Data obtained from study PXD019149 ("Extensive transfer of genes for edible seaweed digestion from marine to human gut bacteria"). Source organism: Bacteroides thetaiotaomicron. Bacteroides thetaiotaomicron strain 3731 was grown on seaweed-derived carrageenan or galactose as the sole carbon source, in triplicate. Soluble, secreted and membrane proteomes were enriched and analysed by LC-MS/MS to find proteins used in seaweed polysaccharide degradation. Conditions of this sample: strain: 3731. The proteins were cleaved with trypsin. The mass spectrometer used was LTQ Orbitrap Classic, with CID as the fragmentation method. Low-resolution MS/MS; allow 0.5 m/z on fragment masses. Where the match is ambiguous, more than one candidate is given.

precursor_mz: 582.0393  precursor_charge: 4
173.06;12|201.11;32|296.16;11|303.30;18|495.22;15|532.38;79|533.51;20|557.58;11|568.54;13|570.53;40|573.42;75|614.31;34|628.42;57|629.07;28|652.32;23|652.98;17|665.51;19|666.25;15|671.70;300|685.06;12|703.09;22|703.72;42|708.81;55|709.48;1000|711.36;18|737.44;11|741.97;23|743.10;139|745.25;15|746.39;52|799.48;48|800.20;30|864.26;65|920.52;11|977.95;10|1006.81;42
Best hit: VTIGDIEDNIAHVEVN(+0.98)GTHYK
Certainty: fairly high
Modifications: deamidation on N16; Formula: C101H157N27O36; Precursor mass error: -0.2 ppm; Bonds covered: 8 of 20; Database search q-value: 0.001
Fragment ions:
| m/z | ion |
|---|---|
| 628.42 | y11 2+ |
| 741.97 | y13 2+ |
| 799.48 | y14 2+ |
| 864.26 | y15 2+ |
| 614.31 | y16 3+ |
| 1006.81 | y18 2+ |
| 671.70 | y18 3+ |
| 709.48 | y19 3+ |
| 743.10 | y20 3+ |
| 201.11 | b2 |